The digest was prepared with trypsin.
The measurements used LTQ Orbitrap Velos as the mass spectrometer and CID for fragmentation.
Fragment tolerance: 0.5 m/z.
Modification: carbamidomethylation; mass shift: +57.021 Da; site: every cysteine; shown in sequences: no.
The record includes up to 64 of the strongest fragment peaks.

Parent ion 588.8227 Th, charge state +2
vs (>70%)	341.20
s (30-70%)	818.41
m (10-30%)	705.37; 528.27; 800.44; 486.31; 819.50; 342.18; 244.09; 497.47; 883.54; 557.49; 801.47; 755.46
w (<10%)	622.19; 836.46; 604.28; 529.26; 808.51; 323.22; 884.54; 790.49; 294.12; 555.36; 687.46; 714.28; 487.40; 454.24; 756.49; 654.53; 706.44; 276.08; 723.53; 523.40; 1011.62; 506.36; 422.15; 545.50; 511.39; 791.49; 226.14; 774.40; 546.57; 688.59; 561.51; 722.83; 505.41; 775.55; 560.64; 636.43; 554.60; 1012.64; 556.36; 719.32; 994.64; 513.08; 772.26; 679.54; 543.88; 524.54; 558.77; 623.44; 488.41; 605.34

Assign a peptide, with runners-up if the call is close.
1. (fo)-HQQTVTIPPK (90%)

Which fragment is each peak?
y2-H2O 226.14 | y2 244.09 | b2-H2O 276.08 | b2 294.12 | y3-H2O 323.22 | y3 341.20 | b3 422.15 | y4 454.24 | y9-H2O++ 497.47 | y5 555.36 | y5 isotope 556.36 | b5-H2O 604.28 | b5 622.19 | y6-H2O 636.43 | b6-H2O 705.37 | y7 755.46 | y7 isotope 756.49 | b7-H2O 818.41 | b7-H2O isotope 819.50 | b7 836.46 | y8 883.54 | y8 isotope 884.54 | y9-NH3 994.64 | y9 1011.62

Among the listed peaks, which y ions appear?
y2, y3, y4, y5, y7, y8 and y9.

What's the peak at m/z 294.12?
You are looking at b2 at m/z 294.12, which corresponds to the first 2 residues (HQ), charge 1+.

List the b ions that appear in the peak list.
b2, b3, b5 and b7.

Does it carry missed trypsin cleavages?
Missed cleavages: none.